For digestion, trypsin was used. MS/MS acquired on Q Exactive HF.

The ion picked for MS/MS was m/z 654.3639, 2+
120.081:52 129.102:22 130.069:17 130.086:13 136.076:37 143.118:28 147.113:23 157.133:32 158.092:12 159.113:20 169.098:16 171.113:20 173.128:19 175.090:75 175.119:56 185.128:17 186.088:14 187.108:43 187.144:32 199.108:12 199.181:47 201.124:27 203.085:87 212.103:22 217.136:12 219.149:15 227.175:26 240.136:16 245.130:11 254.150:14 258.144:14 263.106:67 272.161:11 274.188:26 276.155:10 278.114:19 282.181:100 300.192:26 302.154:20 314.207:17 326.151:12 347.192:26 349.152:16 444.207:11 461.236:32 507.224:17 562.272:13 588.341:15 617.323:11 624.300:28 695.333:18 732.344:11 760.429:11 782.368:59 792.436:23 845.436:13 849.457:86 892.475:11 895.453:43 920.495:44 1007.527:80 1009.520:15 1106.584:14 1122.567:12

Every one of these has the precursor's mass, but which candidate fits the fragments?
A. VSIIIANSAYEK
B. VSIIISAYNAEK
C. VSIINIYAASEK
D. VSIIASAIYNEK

B fits best.

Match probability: 99%
Peak annotations:
  129.102 y1-H2O+
  130.086 y1-NH3+
  136.076 immonium Y
  147.113 y1+
  159.113 a2+
  169.098 b2-H2O+
  187.108 b2+
  254.150 int(ISA-H2O)
  258.144 y2-H2O+
  272.161 int(ISA)
  276.155 y2+
  282.181 b3-H2O+
  300.192 b3+
  314.207 int(SII)
  347.192 y3+
  349.152 int(AYN)
  444.207 y4-NH3+
  461.236 y4+
  624.300 y5+
  695.333 y6+
  782.368 y7+
  895.453 y8+
Probably mixed in: MAVSAGGFTQALR (2+), giving y1+ 175.119, b2+ 203.085, b3+ 302.154, y7+ 792.436, y8+ 849.457, y9+ 920.495, y10+ 1007.527